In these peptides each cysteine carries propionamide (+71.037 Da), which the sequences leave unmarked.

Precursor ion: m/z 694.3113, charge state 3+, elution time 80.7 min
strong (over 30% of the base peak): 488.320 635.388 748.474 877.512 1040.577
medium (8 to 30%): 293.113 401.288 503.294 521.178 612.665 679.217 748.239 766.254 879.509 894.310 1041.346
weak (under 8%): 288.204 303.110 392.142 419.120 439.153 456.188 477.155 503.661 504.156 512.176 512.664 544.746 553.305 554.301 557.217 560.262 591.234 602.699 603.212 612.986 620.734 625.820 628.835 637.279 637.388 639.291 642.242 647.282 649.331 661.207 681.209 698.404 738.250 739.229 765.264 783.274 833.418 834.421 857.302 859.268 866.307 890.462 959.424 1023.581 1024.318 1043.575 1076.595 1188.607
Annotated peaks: 288.204 y2 +IR, 401.288 y3 +I, 488.320 y4 +S, 635.388 y5 +F, 748.474 y6 +I, 877.512 y7 +E, 1040.577 y8 +Y, 303.110 b2 +CQ, 477.155 b3 +C, 679.217 b5 +SD, 766.254 b6 +S, 894.310 b7 +Q, 1041.346 b8 +M[Oxidation], 649.331 y10-18^2+, 661.207 b5-18, 748.239 b6-18, 1024.318 b8-17, 293.113 YE internal
Match: CQCSDSQM[Oxidation]YEIFSIIR
ID confidence: confident
Elemental formula: C87H137N23O30S3 | Precursor mass error: +2.7 ppm | Cleavages seen: 12 of 15 | From protein: Dihydropyrimidinase-related protein 4 (DPYSL4, O14531) | Taxon: Homo sapiens | Precursor neutral mass: 2079.912 Da

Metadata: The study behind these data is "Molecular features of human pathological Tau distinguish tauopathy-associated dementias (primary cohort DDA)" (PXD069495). Sample organism: Homo sapiens. Sample details: material: cerebral cortex; clinical group: chronic traumatic encephalopathy; extract: sarkosyl-insoluble fraction. The enzyme used for digestion was trypsin. Mass spectrometer: timsTOF Pro.